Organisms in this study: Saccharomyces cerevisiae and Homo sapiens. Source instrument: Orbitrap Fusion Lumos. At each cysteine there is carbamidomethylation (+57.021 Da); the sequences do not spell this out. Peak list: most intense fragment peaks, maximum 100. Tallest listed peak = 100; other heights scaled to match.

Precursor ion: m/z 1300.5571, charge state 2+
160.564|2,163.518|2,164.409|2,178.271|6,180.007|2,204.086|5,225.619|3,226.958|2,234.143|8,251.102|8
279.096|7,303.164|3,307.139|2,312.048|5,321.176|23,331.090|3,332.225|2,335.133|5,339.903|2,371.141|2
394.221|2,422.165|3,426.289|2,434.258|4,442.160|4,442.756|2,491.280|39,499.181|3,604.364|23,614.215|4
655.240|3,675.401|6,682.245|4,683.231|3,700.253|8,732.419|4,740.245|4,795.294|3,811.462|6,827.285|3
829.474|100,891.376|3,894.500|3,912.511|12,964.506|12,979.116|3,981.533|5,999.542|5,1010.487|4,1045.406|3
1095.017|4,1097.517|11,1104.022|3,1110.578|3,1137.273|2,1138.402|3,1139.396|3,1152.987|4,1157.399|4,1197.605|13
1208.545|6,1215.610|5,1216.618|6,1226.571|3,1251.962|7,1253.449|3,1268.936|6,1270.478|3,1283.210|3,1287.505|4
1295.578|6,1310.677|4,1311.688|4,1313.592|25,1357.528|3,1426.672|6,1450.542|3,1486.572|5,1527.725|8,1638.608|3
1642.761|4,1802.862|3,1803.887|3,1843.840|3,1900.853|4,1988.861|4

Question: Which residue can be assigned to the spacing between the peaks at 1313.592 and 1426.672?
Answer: Peak-to-peak difference 113.080; matches leucine or isoleucine (L/I), residue mass 113.084.

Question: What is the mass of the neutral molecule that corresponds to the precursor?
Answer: 2599.100 Da = 2 × (m/z − 1.00728).

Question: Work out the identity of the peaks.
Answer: y2 = 234.143 | y3 = 321.176 | y4 = 434.258 | y5 = 491.280 | y6 = 604.364 | y7 = 675.401 | y8 = 732.419 | y9 = 829.474 | y10 = 1010.487 | y11 = 1097.517 | y12 = 1226.571 | y13 = 1313.592 | y14 = 1426.672 | y15 = 1527.725 | y16 = 1642.761 | y18 = 1843.840 | y19 = 1900.853 | b2 = 279.096 | b3 = 442.160 | b4 = 499.181 | b6 = 700.253 | b12 = 1287.505 | y3-H2O = 303.164 | y9-H2O = 811.462 | y10-H3PO4 = 912.511 | y11-H3PO4 = 999.542 | y12-H2O = 1208.545 | y13-H3PO4 = 1215.610 | y13-H2O = 1295.578 | y19-H3PO4 = 1802.862 | y23-NH3(2+) = 1152.987 | b6-H2O = 682.245 | b6-NH3 = 683.231 | b7-NH3 = 740.245 | b8-NH3 = 827.285 | b11-NH3 = 1157.399 | b12-NH3 = 1270.478 | a2 = 251.102 | internal YGN = 335.133 | internal YGNS = 422.165 | y13-H3PO4 M+1 = 1216.618 | y19-H3PO4 M+1 = 1803.887

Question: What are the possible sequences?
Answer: DYYGNSGSNDTLSEST[Phospho]PGALGLSSK
Certainty: 0.98

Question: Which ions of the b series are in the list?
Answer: b2, b3, b4, b6 and b12.